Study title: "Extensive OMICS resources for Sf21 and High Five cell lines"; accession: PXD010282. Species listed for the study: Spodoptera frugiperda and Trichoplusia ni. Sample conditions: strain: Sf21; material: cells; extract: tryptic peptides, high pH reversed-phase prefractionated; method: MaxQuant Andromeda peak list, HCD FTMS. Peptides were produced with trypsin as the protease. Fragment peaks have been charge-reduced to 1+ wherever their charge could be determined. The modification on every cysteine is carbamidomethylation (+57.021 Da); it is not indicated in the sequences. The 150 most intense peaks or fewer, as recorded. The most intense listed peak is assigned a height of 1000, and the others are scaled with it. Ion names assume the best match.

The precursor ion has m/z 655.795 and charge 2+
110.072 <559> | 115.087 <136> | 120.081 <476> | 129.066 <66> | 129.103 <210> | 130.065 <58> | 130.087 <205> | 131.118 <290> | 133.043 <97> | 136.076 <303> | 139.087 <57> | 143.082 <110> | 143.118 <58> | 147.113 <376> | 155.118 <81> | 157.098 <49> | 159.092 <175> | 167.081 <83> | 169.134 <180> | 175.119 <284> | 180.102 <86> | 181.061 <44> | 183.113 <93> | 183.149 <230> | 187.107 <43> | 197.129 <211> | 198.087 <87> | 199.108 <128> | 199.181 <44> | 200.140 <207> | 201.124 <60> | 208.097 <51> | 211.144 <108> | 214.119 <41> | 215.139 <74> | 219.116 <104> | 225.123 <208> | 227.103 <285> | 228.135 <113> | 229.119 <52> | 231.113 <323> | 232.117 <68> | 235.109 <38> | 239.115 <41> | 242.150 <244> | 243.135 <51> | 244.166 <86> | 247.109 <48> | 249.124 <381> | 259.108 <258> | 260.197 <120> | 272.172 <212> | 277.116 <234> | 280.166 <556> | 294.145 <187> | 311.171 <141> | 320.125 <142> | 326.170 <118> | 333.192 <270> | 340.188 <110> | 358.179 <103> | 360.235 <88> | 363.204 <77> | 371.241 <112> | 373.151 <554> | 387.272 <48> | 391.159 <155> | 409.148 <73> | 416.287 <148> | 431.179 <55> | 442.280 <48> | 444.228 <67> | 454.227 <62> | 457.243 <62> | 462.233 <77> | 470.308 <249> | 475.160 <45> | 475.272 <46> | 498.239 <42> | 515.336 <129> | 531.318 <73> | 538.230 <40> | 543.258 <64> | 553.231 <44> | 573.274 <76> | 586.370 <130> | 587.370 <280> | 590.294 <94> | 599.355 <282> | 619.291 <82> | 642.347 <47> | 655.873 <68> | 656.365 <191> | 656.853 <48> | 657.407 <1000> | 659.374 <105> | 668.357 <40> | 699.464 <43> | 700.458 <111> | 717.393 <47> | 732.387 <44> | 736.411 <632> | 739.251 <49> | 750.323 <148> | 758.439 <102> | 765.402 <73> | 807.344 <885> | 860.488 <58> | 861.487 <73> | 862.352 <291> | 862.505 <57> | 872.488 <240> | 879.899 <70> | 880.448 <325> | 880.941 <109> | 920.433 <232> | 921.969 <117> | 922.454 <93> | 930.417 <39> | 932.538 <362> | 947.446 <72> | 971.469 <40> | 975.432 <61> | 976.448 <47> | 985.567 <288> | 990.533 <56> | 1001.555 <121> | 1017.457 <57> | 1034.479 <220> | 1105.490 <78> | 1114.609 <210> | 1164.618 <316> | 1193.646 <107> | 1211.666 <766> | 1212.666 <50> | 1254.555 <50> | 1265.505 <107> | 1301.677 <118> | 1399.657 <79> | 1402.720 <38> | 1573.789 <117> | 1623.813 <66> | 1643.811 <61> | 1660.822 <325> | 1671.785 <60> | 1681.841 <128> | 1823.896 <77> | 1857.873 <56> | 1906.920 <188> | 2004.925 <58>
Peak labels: 147.113 is y1 +K; 333.192 is y2 +W; 462.233 is y3 +E; 590.294 is y4 +Q; 750.323 is y5 +C; 807.344 is y6 +G; 920.433 is y7 +L; 1034.479 is y8 +N; 277.116 is b2 +EF; 391.159 is b3 +N; 129.103 is y1-H2O; 130.087 is y1-NH3; 444.228 is y3-H2O; 573.274 is y4-NH3; 1017.457 is y8-NH3; 259.108 is b2-H2O; 373.151 is b3-H2O; 543.258 is b5-H2O; 249.124 is a2; 475.160 is int GCQE; 120.081 is imm(F); 133.043 is imm(C(cam)); 159.092 is imm(W)
Possible peptides:
1. EFNLGCQEWK	0.99
Mods: only the fixed ones
Elemental formula: C58H83N15O18S
Explained intensity: 23%
Bonds covered: 8 of 9
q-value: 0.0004
Stretches of unproven order: E1-F2